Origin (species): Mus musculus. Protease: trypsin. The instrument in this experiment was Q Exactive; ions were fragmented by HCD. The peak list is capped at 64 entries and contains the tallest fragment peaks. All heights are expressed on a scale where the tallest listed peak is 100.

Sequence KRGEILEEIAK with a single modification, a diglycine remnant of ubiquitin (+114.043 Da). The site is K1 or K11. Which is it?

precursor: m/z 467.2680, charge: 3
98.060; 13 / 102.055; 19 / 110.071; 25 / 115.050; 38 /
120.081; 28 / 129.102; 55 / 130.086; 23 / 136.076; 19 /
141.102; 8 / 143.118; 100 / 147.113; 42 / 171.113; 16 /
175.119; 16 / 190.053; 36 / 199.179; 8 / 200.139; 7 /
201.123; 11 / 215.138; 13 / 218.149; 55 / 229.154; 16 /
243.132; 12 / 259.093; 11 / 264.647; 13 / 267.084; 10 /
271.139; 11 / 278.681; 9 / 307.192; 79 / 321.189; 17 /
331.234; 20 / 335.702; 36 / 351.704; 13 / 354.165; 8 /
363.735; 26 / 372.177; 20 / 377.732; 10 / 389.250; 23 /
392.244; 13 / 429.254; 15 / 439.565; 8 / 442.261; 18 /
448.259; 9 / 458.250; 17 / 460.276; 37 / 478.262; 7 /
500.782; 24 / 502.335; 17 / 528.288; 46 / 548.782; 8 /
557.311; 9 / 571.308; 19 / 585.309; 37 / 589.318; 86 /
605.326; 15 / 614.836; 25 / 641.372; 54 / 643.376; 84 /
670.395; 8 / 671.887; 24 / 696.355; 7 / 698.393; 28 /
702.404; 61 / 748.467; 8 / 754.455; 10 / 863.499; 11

The modified site is K1, giving K[GG]RGEILEEIAK. The modification must be on K1, not on K11, to fit y2 at 218.149, y5 at 589.318 and y6 at 702.404.

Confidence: 99%
What each peak is:
589.318 → y5
702.404 → y6
218.149 → y2
129.102 → y1-H2O
147.113 → y1
460.276 → y4
585.309 → b4
698.393 → b5
130.086 → y1-NH3
331.234 → y3
372.177 → internal LEE
571.308 → y5-H2O
102.055 → Imm-E
442.261 → y4-H2O
351.704 → y6 2+
201.123 → y2-NH3
557.311 → a4
670.395 → a5
354.165 → internal LEE-H2O
200.139 → y2-H2O